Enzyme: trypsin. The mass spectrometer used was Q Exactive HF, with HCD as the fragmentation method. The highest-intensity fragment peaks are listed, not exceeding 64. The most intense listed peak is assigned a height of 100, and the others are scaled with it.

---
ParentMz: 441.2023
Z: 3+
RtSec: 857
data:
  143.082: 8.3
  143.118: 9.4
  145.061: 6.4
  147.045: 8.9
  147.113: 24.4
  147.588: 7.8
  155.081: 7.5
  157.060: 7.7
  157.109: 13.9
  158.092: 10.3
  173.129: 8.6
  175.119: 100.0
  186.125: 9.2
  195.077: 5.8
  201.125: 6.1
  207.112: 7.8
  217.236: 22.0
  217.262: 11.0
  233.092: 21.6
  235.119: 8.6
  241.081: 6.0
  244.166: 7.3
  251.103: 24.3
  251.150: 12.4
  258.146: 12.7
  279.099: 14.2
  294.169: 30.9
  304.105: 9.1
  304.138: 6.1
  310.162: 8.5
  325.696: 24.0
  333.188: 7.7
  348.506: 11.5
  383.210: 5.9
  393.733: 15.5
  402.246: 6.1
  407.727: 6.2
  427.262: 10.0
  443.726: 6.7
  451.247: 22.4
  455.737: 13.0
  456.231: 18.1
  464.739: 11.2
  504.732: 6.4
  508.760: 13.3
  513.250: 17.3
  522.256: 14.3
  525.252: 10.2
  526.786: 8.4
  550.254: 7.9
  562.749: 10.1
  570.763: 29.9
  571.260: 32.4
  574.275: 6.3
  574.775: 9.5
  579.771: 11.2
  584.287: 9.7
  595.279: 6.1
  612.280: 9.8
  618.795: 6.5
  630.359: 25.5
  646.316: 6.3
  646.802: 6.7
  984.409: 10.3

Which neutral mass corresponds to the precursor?
1320.585 Da, found by subtracting 1.00728 from the m/z and multiplying the difference by 3.

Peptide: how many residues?
Length: 9 residues.

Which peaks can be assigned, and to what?
* 157.109 = y1-H2O
* 158.092 = y1-NH3
* 175.119 = y1
* 251.103 = a2
* 279.099 = b2
* 310.162 = y6(3+)
* 325.696 = y4(2+)
* 348.506 = y7(3+)
* 383.210 = y5(2+)
* 455.737 = y6-H2O(2+)
* 456.231 = y6-NH3(2+)
* 464.739 = y6(2+)
* 513.250 = y7-H2O(2+)
* 522.256 = y7(2+)
* 570.763 = y8-H2O(2+)
* 571.260 = y8-NH3(2+)
* 579.771 = y8(2+)

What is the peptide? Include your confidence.
YDDYDRYRR
Certainty: 99%